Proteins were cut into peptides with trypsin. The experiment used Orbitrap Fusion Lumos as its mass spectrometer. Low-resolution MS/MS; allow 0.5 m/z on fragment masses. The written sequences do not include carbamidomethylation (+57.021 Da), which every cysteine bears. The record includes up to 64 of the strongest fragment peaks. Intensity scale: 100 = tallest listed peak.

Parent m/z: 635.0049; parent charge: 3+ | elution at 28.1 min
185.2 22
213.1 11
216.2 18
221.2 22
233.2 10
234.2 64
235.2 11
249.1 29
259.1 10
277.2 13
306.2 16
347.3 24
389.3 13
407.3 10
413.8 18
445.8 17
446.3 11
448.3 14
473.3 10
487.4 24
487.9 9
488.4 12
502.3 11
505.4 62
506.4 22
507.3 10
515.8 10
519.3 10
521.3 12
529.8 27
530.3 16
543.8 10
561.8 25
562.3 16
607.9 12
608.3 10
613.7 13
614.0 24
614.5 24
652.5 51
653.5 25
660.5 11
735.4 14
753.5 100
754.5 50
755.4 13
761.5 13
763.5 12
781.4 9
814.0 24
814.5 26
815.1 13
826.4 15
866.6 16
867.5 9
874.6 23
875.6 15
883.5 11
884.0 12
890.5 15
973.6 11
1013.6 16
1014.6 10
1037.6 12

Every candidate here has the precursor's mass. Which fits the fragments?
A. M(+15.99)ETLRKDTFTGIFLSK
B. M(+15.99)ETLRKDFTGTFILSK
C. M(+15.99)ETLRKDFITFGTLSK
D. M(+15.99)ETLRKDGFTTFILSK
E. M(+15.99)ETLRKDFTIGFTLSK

C fits best. Series b and y, matched ions: 9 for A, 12 for B, 16 for C, 9 for D and 14 for E.

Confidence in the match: almost certain
Fragment matches:
y7: 753.5
y2: 234.2
y5: 505.4
y6: 652.5
y7 13C: 754.5
a2: 249.1
y6 13C: 653.5
y3: 347.3
y5-H2O: 487.4
y14²⁺: 814.0
y5 13C: 506.4
y2-H2O: 216.2
b7²⁺: 445.8
y8: 866.6
y9: 1013.6
b7: 890.5
y4: 448.3
y7-H2O: 735.4
b2: 277.2
y13²⁺: 763.5
b8: 1037.6
b8²⁺: 519.3
y9 13C: 1014.6
b2-H2O: 259.1
y8 13C: 867.5